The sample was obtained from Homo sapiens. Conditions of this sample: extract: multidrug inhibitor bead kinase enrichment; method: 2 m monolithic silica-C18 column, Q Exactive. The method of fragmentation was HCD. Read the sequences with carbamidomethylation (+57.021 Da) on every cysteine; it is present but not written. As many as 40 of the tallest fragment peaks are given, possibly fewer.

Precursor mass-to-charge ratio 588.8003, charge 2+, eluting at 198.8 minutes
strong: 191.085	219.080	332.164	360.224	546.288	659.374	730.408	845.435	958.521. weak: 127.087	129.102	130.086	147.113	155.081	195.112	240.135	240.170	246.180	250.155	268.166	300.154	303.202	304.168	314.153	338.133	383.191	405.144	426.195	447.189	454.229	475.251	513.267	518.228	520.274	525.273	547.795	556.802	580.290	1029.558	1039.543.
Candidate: M(+15.99)ALDALADGGVK
Assignment confidence: very strong
PTMs: oxidation on M1 | Share of listed intensity explained: 89% | Bonds covered: 11 of 11 | Protein match: Pyrroline-5-carboxylate reductase 2 (PYCR2, Q96C36) | Position in protein: 183-194 | Observed mass: 1175.586 Da | Stretches of unproven order: none
What each peak is: y1 +K at 147.113, y2 +V at 246.180, y3 +G at 303.202, y4 +G at 360.224, y5 +D at 475.251, y6 +A at 546.288, y7 +L at 659.374, y8 +A at 730.408, y9 +D at 845.435, y10 +L at 958.521, y11 +A at 1029.558, b2 +M(+15.99)A at 219.080, b3 +L at 332.164, b4 +D at 447.189, b5 +A at 518.228, y1-H2O at 129.102, y1-NH3 at 130.086, b2-CH4SO at 155.081, b3-CH4SO at 268.166, b3-H2O at 314.153, b4-CH4SO at 383.191, b5-CH4SO at 454.229, a2 at 191.085, a3 at 304.168, p-CH4SO 2+ at 556.802, p-NH3 2+ at 580.290, internal ALD at 300.154